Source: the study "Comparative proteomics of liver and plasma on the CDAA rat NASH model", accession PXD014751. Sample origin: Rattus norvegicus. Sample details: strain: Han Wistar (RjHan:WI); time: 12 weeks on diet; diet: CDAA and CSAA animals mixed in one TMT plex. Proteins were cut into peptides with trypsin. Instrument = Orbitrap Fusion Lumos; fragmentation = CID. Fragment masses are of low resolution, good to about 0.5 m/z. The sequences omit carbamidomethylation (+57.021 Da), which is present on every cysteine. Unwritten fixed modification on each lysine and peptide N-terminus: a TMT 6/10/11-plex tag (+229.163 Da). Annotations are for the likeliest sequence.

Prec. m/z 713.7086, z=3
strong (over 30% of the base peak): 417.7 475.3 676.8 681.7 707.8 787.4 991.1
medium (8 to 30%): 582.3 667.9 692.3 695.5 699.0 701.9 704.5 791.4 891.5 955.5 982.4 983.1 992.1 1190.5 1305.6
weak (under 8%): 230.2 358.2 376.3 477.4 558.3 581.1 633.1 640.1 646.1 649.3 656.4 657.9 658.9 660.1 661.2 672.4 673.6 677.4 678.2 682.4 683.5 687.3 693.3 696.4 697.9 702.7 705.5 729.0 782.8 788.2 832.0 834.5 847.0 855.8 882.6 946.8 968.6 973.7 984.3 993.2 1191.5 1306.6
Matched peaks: y1 = 376.3; y3(2+) = 417.7; y4(2+) = 475.3; y2 = 477.4; b3 = 558.3; y8-H2O(2+) = 667.9; b4 = 672.4; y8(2+) = 676.8; p-H2O(3+) = 707.8; b5 = 787.4; b5 M+1 = 788.2; y10(2+) = 791.4; b11(2+) = 832.0; y3 = 834.5; y12(2+) = 891.5; b9 = 1190.5; b9 M+1 = 1191.5; b10 = 1305.6; b10 M+1 = 1306.6
Peptide: QAENDSSNDDKTK
Confidence: near certain, 99%
Also possible: none in contention
Modifications: only the fixed ones | Elemental formula: C79[13C]12H150N21[15N]3O34 | Monoisotopic mass: 2138.1060 Da | Share of listed intensity explained: 43% | Backbone bonds with an ion: 8 of 12 | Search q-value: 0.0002